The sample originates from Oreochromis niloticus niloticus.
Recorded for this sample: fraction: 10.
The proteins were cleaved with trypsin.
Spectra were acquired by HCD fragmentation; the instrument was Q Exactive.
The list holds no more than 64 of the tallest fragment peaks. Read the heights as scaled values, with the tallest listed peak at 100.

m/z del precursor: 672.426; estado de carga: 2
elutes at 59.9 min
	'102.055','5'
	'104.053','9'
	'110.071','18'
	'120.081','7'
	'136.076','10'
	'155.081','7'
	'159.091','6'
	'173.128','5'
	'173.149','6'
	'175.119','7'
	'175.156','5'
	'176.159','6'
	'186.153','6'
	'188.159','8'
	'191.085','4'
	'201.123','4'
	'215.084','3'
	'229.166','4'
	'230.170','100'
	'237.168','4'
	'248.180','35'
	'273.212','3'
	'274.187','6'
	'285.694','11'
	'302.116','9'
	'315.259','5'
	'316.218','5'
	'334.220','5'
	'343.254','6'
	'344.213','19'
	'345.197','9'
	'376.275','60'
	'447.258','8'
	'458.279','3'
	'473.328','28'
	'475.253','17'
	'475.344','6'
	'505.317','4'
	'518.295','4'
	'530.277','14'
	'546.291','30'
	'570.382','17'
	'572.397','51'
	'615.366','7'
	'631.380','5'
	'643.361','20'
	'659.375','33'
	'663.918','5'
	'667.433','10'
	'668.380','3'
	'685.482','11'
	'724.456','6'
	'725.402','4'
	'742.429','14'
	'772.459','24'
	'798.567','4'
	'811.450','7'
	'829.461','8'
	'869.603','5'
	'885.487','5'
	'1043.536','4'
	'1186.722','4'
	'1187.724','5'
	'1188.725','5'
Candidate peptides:
1. [+229.1629]-NMALLPVK[+229.1629], 0.99
Formula: C56[13C]8H112N12[15N]2O14S
Calculated mass: 1342.8412 Da
Intensity explained: 51%
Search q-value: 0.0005
Neutral mass: 1342.837 Da
Peptide ends: one end was not made by the enzyme
Order not shown by the fragments: none
Peak assignments:
y1 +K[+229.1629] 376.275
y2 +V 475.344
y3 +P 572.397
y4 +L 685.482
y5 +L 798.567
y6 +A 869.603
b1 +[+229.1629]-N 344.213
b2 +M 475.253
b3 +A 546.291
b4 +L 659.375
b5 +L 772.459
a1 316.218
a2 447.258
a3 518.295
a4 631.380
precursor-NH3^2 663.918
imm M 104.053
whole tag 230.170